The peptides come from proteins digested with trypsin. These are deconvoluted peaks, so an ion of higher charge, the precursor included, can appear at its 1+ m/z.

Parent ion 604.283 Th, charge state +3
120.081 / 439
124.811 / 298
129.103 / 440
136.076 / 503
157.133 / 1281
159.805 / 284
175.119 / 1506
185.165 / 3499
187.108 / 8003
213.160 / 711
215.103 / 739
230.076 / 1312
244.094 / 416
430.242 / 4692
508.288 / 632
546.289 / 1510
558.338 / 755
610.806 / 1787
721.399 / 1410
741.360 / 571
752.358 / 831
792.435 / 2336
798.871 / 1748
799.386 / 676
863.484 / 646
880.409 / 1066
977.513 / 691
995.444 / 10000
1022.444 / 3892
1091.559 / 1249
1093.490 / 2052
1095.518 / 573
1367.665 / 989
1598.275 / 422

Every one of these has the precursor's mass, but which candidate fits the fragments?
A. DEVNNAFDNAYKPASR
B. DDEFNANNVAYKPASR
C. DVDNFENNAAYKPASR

Answer: C
The b and y ions that match come to 5 for A, 5 for B and 14 for C.

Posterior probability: 99%
Interpreted peaks: 120.081 = imm. F, 136.076 = imm. Y, 175.119 = y1, 187.108 = a2, 215.103 = b2, 230.076 = int. DN, 244.094 = int. EN, 430.242 = y4, 546.289 = y10++, 558.338 = y5, 610.806 = y11++, 721.399 = y6, 741.360 = y13++, 792.435 = y7, 798.871 = y14++, 863.484 = y8, 977.513 = y9, 1091.559 = y10, 1367.665 = y12